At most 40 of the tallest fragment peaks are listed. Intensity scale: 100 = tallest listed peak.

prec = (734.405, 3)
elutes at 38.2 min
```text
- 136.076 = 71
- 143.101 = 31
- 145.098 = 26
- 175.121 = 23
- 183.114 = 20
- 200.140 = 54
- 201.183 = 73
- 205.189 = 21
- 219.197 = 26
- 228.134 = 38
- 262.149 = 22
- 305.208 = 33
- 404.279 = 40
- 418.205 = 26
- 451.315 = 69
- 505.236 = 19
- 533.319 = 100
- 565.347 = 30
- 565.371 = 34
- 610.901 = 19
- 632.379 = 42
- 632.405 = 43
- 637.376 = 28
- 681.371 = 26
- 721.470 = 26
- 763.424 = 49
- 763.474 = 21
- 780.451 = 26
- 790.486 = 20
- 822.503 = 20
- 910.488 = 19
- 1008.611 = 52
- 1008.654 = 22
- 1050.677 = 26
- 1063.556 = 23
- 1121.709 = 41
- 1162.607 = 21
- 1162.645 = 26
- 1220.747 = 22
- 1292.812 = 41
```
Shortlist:
1) [+304.2054]-LDVMFNNAGITGVNK[+304.2054], 0.90
Modified residues: an iTRAQ 8-plex tag on the N-terminus and an iTRAQ 8-plex tag on K15; Measured neutral mass: 2200.193 Da; Order not fixed by the main ion series: L1-D2, N6-I10, T11-V13
Peaks accounted for: 451.32 = y1, 565.37 = y2, 822.50 = y5, 533.32 = b2, 632.38 = b3, 763.42 = b4, 910.49 = b5, 305.21 = tag ion

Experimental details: The sample originates from Arachis hypogaea. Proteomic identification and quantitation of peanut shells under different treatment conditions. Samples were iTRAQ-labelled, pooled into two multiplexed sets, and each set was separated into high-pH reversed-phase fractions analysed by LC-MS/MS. The digestion used trypsin. Acquisition instrument: TripleTOF 5600.